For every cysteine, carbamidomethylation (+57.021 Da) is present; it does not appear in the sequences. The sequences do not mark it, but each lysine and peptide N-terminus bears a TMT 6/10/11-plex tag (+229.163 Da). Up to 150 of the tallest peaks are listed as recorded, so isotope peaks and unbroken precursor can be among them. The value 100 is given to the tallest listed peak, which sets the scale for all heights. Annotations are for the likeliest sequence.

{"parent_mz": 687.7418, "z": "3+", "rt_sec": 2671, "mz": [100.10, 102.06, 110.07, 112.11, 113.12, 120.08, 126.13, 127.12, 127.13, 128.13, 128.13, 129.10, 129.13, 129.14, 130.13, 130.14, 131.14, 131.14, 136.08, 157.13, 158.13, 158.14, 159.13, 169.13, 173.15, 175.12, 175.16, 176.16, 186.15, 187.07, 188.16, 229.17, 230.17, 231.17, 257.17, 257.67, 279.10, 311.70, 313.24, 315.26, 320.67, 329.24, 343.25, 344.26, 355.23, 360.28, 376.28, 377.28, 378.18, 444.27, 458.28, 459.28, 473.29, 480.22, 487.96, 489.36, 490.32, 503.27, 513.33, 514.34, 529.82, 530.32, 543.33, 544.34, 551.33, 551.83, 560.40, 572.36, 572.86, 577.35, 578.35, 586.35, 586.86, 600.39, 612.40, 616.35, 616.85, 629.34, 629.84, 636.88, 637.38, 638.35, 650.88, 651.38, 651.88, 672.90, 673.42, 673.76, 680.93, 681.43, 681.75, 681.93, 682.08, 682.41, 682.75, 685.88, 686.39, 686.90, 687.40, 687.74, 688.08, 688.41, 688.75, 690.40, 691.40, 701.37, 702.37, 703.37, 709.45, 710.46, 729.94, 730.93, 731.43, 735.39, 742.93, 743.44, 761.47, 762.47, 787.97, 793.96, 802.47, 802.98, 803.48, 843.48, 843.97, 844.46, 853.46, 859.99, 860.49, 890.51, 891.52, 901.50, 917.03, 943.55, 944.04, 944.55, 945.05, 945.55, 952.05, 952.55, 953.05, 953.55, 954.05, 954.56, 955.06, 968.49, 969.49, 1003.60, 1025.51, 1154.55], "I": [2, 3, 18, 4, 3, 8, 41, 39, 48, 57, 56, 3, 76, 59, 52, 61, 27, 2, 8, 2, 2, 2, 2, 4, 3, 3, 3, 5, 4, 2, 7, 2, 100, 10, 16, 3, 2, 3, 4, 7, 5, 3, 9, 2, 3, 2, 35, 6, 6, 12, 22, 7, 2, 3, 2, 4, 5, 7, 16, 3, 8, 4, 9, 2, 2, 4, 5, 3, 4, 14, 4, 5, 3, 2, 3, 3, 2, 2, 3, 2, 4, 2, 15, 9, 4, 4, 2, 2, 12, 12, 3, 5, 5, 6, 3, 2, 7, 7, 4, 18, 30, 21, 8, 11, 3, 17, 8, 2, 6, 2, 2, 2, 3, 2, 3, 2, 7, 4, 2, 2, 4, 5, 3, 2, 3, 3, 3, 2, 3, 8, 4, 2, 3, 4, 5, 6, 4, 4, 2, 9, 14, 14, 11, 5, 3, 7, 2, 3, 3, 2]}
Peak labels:
102.06 immonium E
126.13 reporter ion
127.12 reporter ion
127.13 reporter ion
128.13 reporter ion
128.13 reporter ion
129.13 reporter ion
129.14 reporter ion
130.13 reporter ion
130.14 reporter ion
131.14 reporter ion
131.14 reporter ion
230.17 cleaved tag
231.17 cleaved tag M+1
315.26 a1
343.25 b1
344.26 b1 M+1
376.28 y1
377.28 y1 M+1
458.28 b2
459.28 b2 M+1
473.29 y2-17
490.32 y2
529.82 b5(2+)
530.32 b5(2+) M+1
577.35 y3
578.35 y3 M+1
600.39 KIE internal
650.88 b7(2+)
651.38 b7(2+) M+1
651.88 b7(2+) M+2
680.93 y8(2+)
681.43 y8(2+) M+1
681.75 precursor-18(3+)
681.93 y8(2+) M+2
682.08 precursor-18(3+) M+1
682.41 precursor-18(3+) M+2
682.75 precursor-18(3+) M+3
687.74 precursor(3+)
688.08 precursor(3+) M+1
688.41 precursor(3+) M+2
688.75 precursor(3+) M+3
701.37 b4
702.37 b4 M+1
703.37 b4 M+2
742.93 b9(2+)
743.44 b9(2+) M+1
761.47 y5
762.47 y5 M+1
793.96 y10-17(2+)
802.47 y10(2+)
802.98 y10(2+) M+1
803.48 y10(2+) M+2
843.48 b11(2+)
859.99 y11(2+)
860.49 y11(2+) M+1
890.51 y6
891.52 y6 M+1
1003.60 y7
Suggested sequence: LDQDKIEALSNK
Posterior probability: 99%
Modified residues: only the fixed ones
Elemental formula: C82[13C]12H160N19[15N]3O28
Calculated mass: 2060.2086 Da
Intensity explained: 71%
Backbone bonds with an ion: 9 of 11
Organism: Mus musculus
Observed mass: 2060.204 Da
Order not shown by the fragments: Q3-D4, A8-L9

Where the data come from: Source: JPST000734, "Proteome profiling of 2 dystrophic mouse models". The sample derives from Mus musculus. The sample: strain: C57BL/6 background; material: tibialis anterior muscle; health: mixed: healthy and Duchenne muscular dystrophy models; multiplexed genotypes: wild type, mdx, mdx52 (3 mice each); fraction: IEF fraction 51. Peptides were generated by digestion with trypsin. MS instrument: Q Exactive | fragmentation: HCD.